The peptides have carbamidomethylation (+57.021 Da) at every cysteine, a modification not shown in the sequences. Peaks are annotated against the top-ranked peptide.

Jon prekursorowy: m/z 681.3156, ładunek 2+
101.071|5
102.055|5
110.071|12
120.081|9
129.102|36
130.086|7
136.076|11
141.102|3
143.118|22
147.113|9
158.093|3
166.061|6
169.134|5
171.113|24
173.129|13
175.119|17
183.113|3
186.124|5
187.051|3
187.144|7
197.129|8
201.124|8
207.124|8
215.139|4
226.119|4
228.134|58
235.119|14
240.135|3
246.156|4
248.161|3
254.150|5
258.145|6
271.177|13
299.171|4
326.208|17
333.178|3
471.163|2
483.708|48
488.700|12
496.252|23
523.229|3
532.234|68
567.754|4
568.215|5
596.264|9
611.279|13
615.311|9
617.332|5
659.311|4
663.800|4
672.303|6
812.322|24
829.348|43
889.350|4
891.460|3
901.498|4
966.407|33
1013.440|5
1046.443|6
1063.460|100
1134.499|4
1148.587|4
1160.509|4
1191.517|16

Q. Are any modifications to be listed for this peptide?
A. Yes. Modification(s): phosphorylation on T6 and phosphorylation on S8.

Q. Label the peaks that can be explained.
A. y1 +K = 147.113, y8 = 1063.460, y8 2+ = 532.234, y9 +A = 1134.499, y9 2+ = 567.754, y10 +G = 1191.517, y10 2+ = 596.264, b2 +IG = 171.113, b3 +G = 228.134, b4 +A = 299.171, y1-H2O = 129.102, y1-NH3 = 130.086, y8-NH3 = 1046.443, y8-H2O 2+ = 523.229, b6-H3PO4 = 496.252, b7-H3PO4 = 611.279, a2 = 143.118, a4 = 271.177, p-H2O 2+ = 672.303

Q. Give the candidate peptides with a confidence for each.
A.
1. IGGANT(ph)DS(ph)IILK 99%

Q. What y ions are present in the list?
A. y1, y8, y9 and y10.